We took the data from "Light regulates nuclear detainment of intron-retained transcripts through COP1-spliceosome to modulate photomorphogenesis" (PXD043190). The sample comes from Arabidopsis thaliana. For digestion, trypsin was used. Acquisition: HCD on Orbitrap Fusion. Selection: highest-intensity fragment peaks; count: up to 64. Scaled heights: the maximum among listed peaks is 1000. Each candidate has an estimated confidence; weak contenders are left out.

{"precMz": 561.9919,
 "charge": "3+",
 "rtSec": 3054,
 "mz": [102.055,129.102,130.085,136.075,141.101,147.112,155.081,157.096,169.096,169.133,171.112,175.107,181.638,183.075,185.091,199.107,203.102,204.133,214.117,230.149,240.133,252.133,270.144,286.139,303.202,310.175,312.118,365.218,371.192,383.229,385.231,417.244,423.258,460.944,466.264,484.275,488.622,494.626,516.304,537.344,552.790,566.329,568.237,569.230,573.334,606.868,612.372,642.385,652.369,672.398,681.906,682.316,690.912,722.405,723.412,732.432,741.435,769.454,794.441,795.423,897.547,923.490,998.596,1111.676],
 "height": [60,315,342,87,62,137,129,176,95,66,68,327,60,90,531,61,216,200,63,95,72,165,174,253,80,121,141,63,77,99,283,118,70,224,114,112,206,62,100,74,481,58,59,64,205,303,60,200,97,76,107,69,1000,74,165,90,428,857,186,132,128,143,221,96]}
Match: TTTPATLTKPVGVNVGK
Estimated probability: 99%
Molecular formula: C74H130N20O24; Calculated monoisotopic mass: 1682.9567 Da; Intensity explained: 74%; Specificity: one end was not made by the enzyme; Order not fixed by the main ion series: G12-V13
Peak labels:
* 690.912 = y14(2+)
* 769.454 = y8
* 185.091 = b2-18
* 741.435 = y15(2+)
* 130.085 = y1-17
* 175.107 = a2
* 129.102 = y1-18
* 606.868 = y12(2+)
* 385.231 = y8(2+)
* 286.139 = b3-18
* 460.944 = y14(3+)
* 998.596 = y10
* 203.102 = b2
* 573.334 = y6
* 642.385 = y13(2+)
* 204.133 = y2
* 157.096 = int(VG)
* 270.144 = int(TPA)
* 252.133 = int(TPA-18)
* 147.112 = y1
* 897.547 = y9
* 417.244 = y4
* 484.275 = int(PATLT)
* 681.906 = y14-18(2+)
* 383.229 = int(PATL)
* 1111.676 = y11
* 169.096 = int(PA)
* 230.149 = int(TK)
* 732.432 = y15-18(2+)
* 303.202 = y3
* 371.192 = int(TTPA)
* 672.398 = y7
* 171.112 = int(TP-28)
* 214.117 = int(VN)
* 141.101 = int(PA-28)
* 494.626 = y15(3+)
* 199.107 = int(TP)
* 612.372 = int(PATLTK)
* 566.329 = int(PVGVNV)